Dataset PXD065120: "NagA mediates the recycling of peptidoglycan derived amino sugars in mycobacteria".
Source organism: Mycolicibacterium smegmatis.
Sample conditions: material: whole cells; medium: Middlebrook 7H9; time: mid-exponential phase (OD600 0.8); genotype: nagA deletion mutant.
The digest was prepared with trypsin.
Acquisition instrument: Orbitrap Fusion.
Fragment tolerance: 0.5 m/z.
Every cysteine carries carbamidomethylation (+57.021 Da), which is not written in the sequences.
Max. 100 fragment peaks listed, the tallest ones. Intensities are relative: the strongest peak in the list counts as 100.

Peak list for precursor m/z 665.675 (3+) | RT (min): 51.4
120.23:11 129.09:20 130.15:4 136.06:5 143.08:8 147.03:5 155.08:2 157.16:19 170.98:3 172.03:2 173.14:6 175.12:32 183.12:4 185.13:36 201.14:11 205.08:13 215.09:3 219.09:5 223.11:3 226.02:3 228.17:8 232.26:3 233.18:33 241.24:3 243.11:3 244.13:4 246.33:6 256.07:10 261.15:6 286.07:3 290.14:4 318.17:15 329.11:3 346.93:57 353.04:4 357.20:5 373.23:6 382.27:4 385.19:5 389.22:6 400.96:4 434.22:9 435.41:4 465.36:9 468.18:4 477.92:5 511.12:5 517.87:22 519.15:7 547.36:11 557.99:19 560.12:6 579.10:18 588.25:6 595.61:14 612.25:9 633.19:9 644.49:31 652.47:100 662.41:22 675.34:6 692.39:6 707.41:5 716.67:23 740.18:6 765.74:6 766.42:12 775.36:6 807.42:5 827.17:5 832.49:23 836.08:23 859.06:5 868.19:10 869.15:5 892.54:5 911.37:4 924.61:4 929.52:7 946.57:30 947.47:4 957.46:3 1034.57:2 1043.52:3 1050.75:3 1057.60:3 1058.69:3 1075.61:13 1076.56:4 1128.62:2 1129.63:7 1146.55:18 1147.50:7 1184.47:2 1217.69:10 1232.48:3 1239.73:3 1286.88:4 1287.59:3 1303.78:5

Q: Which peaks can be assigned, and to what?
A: [(175.12, "y1 +R"), (389.22, "y3 +VD"), (807.42, "y6 +DFR"), (1034.57, "y8 +QV"), (517.87, "y8 2+"), (716.67, "y12 2+"), (868.19, "y15 2+ +GM[+15.9949]V"), (579.10, "y15 3+"), (924.61, "y16 2+ +L"), (261.15, "b2 +FL"), (318.17, "b3 +G"), (465.36, "b4 +M[+15.9949]"), (157.16, "y1-H2O"), (243.11, "b2-H2O"), (233.18, "a2"), (346.93, "b6 2+ or y5 2+"), (652.47, "y11 2+ or b12 2+"), (120.23, "immonium F")]

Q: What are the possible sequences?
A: FLGM[+15.9949]VKPGDQVDFRVDR, probability 0.99

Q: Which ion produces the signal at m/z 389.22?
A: The ion at m/z 389.22 is y3, corresponding to the last 3 residues (VDR), charge 1+.